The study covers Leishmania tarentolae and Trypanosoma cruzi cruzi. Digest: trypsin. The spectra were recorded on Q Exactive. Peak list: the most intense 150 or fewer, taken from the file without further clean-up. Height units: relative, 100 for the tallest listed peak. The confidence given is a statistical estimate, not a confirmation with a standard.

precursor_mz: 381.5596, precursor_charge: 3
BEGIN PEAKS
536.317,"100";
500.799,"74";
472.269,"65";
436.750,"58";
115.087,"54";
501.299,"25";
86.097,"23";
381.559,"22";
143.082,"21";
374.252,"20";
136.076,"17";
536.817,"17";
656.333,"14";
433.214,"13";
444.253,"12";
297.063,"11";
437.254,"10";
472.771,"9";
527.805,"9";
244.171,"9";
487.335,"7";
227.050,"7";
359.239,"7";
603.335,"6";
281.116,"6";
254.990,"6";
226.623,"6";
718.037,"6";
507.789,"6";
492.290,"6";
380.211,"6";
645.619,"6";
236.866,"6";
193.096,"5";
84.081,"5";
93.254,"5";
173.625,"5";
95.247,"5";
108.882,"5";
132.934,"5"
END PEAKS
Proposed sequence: AALRDELARK (prob. 99%)
Molecular formula: C48H87N17O15
Calculated monoisotopic mass: 1141.6568 Da
Error: +0.2 ppm
Intensity explained: 60%
Cleavages seen: 5 of 9
Measured neutral mass: 1141.657 Da
Residues whose order the peaks leave open: R4-E6, A8-K10
Peak assignments: 374.252 y3 +ARK, 487.335 y4 +L, 244.171 y4(2+), 444.253 y7(2+) +RDE, 500.799 y8(2+) +L, 536.317 y9(2+) +A, 143.082 b2 +AA, 656.333 b6, 492.290 y8-NH3(2+), 527.805 y9-NH3(2+), 115.087 a2, 381.559 prec(3+), 84.081 immonium K-NH3, 86.097 immonium L/I, 501.299 y8(2+) M+1, 536.817 y9(2+) M+1